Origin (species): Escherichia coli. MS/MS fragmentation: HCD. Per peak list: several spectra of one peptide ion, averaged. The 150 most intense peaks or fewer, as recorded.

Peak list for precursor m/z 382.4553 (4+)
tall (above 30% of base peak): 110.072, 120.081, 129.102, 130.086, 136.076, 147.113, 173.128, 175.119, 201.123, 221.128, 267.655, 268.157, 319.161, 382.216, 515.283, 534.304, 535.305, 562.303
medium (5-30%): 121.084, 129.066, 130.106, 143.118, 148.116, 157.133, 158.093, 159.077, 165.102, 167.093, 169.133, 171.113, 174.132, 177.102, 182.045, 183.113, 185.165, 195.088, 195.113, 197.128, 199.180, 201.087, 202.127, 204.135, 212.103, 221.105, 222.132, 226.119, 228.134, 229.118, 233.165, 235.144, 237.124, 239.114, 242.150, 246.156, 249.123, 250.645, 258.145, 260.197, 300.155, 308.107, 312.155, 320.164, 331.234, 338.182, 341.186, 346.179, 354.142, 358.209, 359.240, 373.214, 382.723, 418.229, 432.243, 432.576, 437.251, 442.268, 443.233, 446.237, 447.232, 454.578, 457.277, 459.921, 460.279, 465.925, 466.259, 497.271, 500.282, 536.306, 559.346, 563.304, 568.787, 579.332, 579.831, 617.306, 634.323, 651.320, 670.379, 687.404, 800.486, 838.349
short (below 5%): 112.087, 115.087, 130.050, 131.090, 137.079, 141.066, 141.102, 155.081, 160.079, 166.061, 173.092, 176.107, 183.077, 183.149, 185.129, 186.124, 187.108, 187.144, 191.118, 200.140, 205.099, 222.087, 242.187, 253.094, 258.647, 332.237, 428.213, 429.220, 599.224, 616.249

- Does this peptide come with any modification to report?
  No, none to report.

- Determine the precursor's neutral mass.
  Using (m/z − 1.00728) × 4, the mass is 1525.792 Da.

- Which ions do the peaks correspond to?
  110.07 -> H immonium; 129.10 -> y(1)-H2O; 130.09 -> y(1)-NH3; 130.11 -> y(1)-H2O isotope; 131.09 -> y(1)-NH3 isotope; 147.11 -> y(1); 148.12 -> y(1) isotope; 205.10 -> a(2); 242.19 -> y(2)-H2O; 260.20 -> y(2); 300.16 -> int VEA; 331.23 -> y(3); 332.24 -> y(3) isotope; 354.14 -> int THD; 428.21 -> int QVEA; 432.24 -> y(11)+++; 432.58 -> y(11)+++ isotope; 442.27 -> y(4)-H2O; 460.28 -> y(4); 465.93 -> y(12)+++; 466.26 -> y(12)+++ isotope; 559.35 -> y(5); 579.33 -> y(10)++; 579.83 -> y(10)++ isotope; 599.22 -> b(5); 670.38 -> y(6)-NH3; 687.40 -> y(6); 800.49 -> y(7)

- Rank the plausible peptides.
  #1 MTHDNKLQVEAIK: 99%

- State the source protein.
  Aspartate carbamoyltransferase regulatory chain (pyrI, P0A7F3), residues 1 to 13.